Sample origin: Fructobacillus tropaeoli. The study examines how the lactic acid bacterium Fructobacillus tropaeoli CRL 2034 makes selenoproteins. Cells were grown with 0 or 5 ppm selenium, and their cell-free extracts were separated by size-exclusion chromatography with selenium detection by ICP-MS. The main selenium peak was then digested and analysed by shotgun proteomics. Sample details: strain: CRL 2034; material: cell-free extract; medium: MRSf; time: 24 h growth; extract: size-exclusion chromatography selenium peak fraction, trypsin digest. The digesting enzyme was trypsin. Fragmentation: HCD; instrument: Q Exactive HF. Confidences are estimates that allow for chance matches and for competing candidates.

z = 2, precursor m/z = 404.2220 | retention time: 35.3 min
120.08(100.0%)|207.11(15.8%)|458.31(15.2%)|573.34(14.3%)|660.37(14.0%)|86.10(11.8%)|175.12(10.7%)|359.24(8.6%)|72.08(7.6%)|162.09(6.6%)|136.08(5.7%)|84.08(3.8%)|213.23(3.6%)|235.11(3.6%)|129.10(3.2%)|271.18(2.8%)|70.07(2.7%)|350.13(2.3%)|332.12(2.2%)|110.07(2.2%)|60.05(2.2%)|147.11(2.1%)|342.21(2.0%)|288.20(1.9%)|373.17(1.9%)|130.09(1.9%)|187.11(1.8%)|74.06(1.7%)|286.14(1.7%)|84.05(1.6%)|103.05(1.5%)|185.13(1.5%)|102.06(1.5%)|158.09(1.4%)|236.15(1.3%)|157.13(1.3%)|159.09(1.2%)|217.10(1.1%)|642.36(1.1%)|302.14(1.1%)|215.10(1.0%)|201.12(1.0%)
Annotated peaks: y1 +R = 175.12, y2 +I = 288.20, y3 +A = 359.24, y4 +V = 458.31, y5 +D = 573.34, y6 +S = 660.37, b2 +FS = 235.11, b3 +D = 350.13, y1-NH3 = 158.09, y2-NH3 = 271.18, y3-NH3 = 342.21, b2-H2O = 217.10, b3-H2O = 332.12, a2 = 207.11, int AI-CO = 157.13, int AI = 185.13, int DV-CO = 187.11, int DV = 215.10, int DVA = 286.14, int SDV = 302.14, int SDVA = 373.17, imm. S = 60.05, imm. V = 72.08, imm. L/I = 86.10, imm. F = 120.08
Best match: FSDVAIR - almost certain, 99%
Formula: C36H58N10O11; Monoisotopic mass: 806.4287 Da; Bonds covered: 6 of 6; From protein: Glucose-6-phosphate 1-dehydrogenase (zwf, A0ABN9YYD4); Organism: Fructobacillus tropaeoli; Neutral mass: 806.429 Da; Peptide ends: one end was not made by the enzyme; Order not shown by the fragments: none